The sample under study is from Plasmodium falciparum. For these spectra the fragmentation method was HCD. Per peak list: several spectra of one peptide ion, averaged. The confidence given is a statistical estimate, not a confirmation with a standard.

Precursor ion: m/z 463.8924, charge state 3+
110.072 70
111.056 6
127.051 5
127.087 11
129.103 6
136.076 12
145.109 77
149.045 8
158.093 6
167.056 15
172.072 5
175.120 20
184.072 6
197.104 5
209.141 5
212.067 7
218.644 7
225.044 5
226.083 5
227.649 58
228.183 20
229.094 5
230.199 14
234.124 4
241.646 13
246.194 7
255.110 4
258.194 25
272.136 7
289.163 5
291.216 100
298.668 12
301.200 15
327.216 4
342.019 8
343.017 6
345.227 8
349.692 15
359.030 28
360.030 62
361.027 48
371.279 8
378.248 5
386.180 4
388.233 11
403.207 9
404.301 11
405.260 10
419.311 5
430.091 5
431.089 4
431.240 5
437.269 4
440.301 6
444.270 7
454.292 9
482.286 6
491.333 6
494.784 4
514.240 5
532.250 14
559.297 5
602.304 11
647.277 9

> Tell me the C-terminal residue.
That is arginine (R).

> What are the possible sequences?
{"[iTRAQ4plex]-LSHNFDENNR": 0.99}

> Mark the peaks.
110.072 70 immonium H
111.056 6 ?
127.051 5 ?
127.087 11 ?
129.103 6 ?
136.076 12 ?
145.109 77 cleaved tag
149.045 8 ?
158.093 6 y1-NH3
167.056 15 ?
172.072 5 ?
175.120 20 y1
184.072 6 ?
197.104 5 ?
209.141 5 ?
212.067 7 ?
218.644 7 ?
225.044 5 ?
226.083 5 ?
227.649 58 ?
228.183 20 ?
229.094 5 ?
230.199 14 a1
234.124 4 ?
241.646 13 b3++
246.194 7 ?
255.110 4 ?
258.194 25 b1
272.136 7 y2-NH3
289.163 5 y2
291.216 100 ?
298.668 12 b4++
301.200 15 ?
327.216 4 b2-H2O
342.019 8 ?
343.017 6 ?
345.227 8 b2
349.692 15 ?
359.030 28 ?
360.030 62 ?
361.027 48 ?
371.279 8 ?
378.248 5 ?
386.180 4 y3-NH3
388.233 11 ?
403.207 9 y3
404.301 11 ?
405.260 10 ?
419.311 5 ?
430.091 5 ?
431.089 4 ?
431.240 5 ?
437.269 4 ?
440.301 6 ?
444.270 7 ?
454.292 9 a3
482.286 6 b3
491.333 6 ?
494.784 4 ?
514.240 5 y4-H2O
532.250 14 y4
559.297 5 ?
602.304 11 ?
647.277 9 y5

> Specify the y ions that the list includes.
y1, y2, y3, y4 and y5.

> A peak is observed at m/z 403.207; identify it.
What appears at m/z 403.207 is y3, namely the last 3 residues (NNR), charge 1+.

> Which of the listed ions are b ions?
b1, b2, b3 and b4.